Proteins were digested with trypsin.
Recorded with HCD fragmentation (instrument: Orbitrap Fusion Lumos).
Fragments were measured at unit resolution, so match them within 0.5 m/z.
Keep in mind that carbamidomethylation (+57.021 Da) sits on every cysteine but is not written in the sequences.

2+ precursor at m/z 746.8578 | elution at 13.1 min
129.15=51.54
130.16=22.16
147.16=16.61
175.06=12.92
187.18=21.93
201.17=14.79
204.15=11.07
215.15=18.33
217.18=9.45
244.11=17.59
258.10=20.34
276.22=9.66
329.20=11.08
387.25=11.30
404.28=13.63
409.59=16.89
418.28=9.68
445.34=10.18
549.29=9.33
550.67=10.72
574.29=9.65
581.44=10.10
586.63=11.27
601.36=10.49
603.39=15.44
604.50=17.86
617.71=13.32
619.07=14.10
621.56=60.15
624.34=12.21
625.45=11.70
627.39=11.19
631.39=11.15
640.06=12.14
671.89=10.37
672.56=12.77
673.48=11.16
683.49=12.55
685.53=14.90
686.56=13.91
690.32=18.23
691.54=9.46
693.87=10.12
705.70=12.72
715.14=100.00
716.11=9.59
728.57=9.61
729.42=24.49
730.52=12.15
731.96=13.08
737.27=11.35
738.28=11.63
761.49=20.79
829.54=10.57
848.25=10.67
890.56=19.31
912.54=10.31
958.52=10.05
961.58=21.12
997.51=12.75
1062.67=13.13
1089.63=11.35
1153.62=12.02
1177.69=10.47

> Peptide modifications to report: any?
No, there is none to report.

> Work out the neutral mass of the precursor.
Computed: 1491.701 Da. Method: (m/z − 1.00728) × 2.

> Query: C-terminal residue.
It is lysine (K).

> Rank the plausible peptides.
1) DVTDTAEASGSSKPK [very strong]

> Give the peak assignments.
129.15  y1-H2O
147.16  y1
187.18  a2
215.15  b2
244.11  y2
603.39  y6 or b6
640.06  y13^2
690.32  y7
761.49  y8
890.56  y9 or b9
961.58  y10
1062.67  y11
1177.69  y12

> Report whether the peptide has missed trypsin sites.
The peptide contains none.

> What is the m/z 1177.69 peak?
The ion observed at m/z 1177.69 is y12. It represents the last 12 residues (DTAEASGSSKPK), charge 1+.

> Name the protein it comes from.
BTB domain-containing protein (A0A913Y9M9), residues 179 to 193.

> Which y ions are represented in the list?
y1, y2, y7, y8, y10, y11, y12 and y13.